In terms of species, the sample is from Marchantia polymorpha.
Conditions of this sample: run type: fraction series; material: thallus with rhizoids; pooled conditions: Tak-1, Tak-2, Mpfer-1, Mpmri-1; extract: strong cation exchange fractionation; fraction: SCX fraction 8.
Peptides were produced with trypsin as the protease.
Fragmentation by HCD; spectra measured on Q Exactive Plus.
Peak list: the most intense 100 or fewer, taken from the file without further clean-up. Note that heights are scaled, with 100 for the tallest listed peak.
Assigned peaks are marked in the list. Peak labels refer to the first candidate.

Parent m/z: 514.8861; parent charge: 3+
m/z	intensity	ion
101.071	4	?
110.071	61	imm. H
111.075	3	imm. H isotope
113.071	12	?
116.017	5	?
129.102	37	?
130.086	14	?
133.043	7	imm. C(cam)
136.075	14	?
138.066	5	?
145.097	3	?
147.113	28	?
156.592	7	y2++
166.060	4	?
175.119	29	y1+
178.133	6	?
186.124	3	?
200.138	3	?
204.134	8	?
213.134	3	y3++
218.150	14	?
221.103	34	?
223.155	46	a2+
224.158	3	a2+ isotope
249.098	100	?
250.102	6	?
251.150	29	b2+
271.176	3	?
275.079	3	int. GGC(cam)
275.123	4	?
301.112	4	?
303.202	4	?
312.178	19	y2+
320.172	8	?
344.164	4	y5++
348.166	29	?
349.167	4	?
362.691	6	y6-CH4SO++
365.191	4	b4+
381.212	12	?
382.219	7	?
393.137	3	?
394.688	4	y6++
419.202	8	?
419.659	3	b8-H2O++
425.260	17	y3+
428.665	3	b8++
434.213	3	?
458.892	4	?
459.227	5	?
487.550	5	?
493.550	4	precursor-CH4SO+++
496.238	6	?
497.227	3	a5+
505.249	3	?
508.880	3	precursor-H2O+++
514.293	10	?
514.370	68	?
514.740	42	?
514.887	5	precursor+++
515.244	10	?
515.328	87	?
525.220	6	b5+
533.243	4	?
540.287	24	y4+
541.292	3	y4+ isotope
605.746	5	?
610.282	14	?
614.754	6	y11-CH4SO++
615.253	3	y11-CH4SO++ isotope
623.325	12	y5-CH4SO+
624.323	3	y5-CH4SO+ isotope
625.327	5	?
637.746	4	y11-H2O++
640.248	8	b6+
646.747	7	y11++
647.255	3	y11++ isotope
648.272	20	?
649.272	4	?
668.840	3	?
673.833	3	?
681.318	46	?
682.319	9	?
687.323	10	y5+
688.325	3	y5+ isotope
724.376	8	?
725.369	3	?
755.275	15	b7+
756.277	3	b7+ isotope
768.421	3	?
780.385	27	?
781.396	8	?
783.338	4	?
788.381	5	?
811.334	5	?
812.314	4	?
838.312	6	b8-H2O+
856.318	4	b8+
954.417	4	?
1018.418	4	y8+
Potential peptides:
- HIGGC(cam)DDTM(ox)DLHR (99%)
Monoisotopic mass: 1541.6351 Da | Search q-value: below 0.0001 | Order not shown by the fragments: H1-I2